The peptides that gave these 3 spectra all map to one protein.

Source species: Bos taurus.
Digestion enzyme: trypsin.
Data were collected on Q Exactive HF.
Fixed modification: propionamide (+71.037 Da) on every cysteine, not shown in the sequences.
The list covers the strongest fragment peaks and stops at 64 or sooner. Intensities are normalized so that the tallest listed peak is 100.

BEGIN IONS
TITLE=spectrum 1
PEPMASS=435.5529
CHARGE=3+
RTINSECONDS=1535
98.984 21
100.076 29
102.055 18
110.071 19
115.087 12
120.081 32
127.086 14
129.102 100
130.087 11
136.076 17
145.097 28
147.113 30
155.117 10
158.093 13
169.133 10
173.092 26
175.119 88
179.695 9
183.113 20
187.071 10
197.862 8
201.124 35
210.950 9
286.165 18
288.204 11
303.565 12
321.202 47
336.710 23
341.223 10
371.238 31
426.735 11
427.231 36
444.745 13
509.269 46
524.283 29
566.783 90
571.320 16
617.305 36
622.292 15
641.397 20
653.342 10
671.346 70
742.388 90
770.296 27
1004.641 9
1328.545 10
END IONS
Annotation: [(175.119, "y1 +R"), (288.204, "y2 +I"), (336.710, "y5^2 +RDI"), (444.745, "y7^2 +TD"), (509.269, "y8^2 +E"), (566.783, "y9^2 +D"), (617.305, "y10^2 +T"), (173.092, "b2 +AT"), (158.093, "y1-NH3"), (145.097, "a2"), (102.055, "immonium E")]
Sequences that fit:
1. ATDETDRDIIR | 99%

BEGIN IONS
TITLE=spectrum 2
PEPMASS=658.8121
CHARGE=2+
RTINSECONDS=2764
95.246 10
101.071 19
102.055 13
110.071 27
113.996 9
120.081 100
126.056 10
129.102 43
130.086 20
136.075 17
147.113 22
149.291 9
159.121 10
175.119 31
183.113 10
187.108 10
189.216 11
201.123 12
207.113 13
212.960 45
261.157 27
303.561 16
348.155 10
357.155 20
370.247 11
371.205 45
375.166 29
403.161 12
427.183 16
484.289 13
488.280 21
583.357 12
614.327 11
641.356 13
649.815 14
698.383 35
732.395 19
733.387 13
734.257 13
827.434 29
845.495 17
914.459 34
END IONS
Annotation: [(147.113, "y1 +K"), (371.205, "y3 +SH"), (484.289, "y4 +I"), (583.357, "y5 +V"), (698.383, "y6 +D"), (827.434, "y7 +E"), (914.459, "y8 +S"), (403.161, "b4"), (734.257, "b7 +SED"), (129.102, "y1-H2O"), (130.086, "y1-NH3"), (375.166, "a4"), (183.113, "IS-H2O internal"), (201.123, "IS internal"), (101.071, "immonium Q"), (102.055, "immonium E"), (110.071, "immonium H"), (120.081, "immonium F")]
Sequences that fit:
1. [-17.0265]-QGSFSEDVISHK | 99%

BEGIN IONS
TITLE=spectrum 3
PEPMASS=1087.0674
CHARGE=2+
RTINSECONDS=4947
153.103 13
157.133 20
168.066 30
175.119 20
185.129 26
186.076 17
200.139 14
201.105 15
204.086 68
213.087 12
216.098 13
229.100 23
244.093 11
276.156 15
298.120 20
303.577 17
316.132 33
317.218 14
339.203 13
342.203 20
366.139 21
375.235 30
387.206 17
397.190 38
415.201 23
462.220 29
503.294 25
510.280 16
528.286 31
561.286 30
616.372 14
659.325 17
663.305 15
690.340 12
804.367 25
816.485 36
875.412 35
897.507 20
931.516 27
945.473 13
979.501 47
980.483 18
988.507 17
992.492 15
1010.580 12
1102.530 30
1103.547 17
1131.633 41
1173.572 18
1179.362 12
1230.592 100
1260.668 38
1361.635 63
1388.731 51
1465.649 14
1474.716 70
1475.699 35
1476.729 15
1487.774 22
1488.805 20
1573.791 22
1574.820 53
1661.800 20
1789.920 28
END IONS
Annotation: [(175.119, "y1 +R"), (375.235, "y3 +SI"), (503.294, "y4 +Q"), (616.372, "y5 +L"), (816.485, "y7 +SL"), (931.516, "y8 +D"), (1131.633, "y10 +SL"), (1260.668, "y11 +E"), (1388.731, "y12 +Q"), (1487.774, "y13 +V"), (1574.820, "y14 +S"), (1789.920, "y16 +SQ"), (185.129, "b2 +AI"), (157.133, "a2")]
Sequences that fit:
1. AIAQSQSVQESLDSLLQSIR | 90%

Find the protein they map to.
Microtubule actin crosslinking factor 1 (MACF1, A0AAA9T0L5).